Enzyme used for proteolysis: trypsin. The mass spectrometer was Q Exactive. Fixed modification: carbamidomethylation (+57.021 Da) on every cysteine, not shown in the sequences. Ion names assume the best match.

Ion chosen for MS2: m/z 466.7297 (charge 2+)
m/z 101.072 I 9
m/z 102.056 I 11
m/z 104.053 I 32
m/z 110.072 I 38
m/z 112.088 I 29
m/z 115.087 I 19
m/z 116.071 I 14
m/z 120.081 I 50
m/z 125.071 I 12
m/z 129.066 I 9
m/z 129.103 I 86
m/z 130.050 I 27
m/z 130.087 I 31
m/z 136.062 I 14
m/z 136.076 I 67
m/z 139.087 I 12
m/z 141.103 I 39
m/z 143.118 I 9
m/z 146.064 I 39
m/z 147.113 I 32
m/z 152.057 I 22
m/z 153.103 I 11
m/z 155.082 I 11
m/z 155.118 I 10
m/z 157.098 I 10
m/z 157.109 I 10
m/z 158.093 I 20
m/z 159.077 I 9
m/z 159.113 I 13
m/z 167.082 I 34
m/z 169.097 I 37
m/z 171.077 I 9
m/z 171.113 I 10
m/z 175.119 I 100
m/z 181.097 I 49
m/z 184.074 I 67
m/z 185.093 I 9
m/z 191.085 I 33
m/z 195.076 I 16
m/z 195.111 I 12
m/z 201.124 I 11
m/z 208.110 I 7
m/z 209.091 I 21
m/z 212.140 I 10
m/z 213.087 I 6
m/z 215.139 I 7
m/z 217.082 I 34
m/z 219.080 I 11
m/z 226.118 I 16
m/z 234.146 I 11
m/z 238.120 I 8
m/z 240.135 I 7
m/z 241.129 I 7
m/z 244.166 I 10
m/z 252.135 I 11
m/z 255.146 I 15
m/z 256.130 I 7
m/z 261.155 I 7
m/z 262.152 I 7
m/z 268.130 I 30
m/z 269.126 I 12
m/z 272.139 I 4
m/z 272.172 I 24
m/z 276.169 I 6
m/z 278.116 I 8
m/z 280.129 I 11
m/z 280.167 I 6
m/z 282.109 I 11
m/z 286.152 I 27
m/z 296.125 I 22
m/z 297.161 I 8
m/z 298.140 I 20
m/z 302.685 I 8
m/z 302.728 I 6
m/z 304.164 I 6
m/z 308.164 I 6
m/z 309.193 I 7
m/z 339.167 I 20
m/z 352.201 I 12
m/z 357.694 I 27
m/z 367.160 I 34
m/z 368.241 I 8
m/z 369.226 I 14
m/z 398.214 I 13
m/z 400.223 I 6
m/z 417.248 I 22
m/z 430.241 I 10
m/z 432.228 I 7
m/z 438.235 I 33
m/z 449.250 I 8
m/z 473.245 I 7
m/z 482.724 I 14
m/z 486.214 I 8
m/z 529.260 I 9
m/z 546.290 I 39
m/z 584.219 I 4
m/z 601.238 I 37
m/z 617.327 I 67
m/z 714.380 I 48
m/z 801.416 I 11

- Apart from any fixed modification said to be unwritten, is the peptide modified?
  No modification to report.

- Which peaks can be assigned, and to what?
  y1 at 175.119 | y2 at 304.164 | y3 at 417.248 | y4 at 546.290 | y5 at 617.327 | y6 at 714.380 | y6^2 at 357.694 | y7 at 801.416 | b2 at 219.080 | y1-18 at 157.109 | y1-17 at 158.093 | y2-18 at 286.152 | y3-17 at 400.223 | y4-17 at 529.260 | a2 at 191.085 | internal SPA-18 at 238.120 | internal SPA at 256.130 | internal PAE-18 at 280.129 | internal PAE at 298.140 | E immonium at 102.056 | M immonium at 104.053 | R-17 immonium at 112.088

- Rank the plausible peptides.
  MSPAEIER
Posterior probability: 0.99

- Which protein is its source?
  Mitochondrial-processing peptidase subunit beta (pep, P11913), residues 420 to 427.

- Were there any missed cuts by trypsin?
  Count: 0.

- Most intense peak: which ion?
  m/z 175.119 is identified as y1, representing the last residue (R), charge 1+.

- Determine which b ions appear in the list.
  b2.